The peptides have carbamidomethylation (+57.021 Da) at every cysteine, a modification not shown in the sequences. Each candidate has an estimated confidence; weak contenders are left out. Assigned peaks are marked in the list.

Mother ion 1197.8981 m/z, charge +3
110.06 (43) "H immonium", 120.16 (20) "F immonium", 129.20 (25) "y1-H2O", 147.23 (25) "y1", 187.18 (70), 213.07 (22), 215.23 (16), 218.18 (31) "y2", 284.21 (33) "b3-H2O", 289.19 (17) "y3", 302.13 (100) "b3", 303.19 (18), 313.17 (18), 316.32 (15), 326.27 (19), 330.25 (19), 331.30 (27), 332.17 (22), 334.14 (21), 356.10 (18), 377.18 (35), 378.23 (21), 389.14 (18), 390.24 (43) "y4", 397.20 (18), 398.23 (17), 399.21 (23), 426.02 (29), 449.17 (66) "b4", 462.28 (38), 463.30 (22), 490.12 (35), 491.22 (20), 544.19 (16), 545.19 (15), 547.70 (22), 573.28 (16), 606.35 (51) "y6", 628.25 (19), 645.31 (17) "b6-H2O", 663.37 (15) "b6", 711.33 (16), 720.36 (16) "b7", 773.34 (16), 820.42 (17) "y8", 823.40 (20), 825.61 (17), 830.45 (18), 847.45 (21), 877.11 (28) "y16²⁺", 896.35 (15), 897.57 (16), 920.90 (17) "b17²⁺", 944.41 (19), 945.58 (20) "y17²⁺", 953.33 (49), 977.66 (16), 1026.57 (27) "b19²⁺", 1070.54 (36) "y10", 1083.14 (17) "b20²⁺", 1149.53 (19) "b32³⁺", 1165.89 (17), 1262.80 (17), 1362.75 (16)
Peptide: DGEFVDGVNLHTVTMSHPDIIEDSYTISETAAK - 90%
Mods: none | Molecular formula: C155H239N39O57S | Calculated mass: 3590.6723 Da | Backbone bonds with an ion: 15 of 32 | From protein: DNA-directed RNA polymerase (SPN3US_0034, G5DEC7) | Precursor neutral mass: 3590.672 Da | Residues the ladder does not order: D1-E3, V5-D6, V8-S16, P18-D19, I21-D23, S24-Y25, T26-I27, S28-E29

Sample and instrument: The sample derives from Salmonella phage SPN3US. Recorded for this sample: material: cells; medium: M9CA medium with glucose. The sample was digested using trypsin. For these measurements the instrument was Orbitrap Fusion Lumos. Fragments were measured at unit resolution, so match them within 0.5 m/z.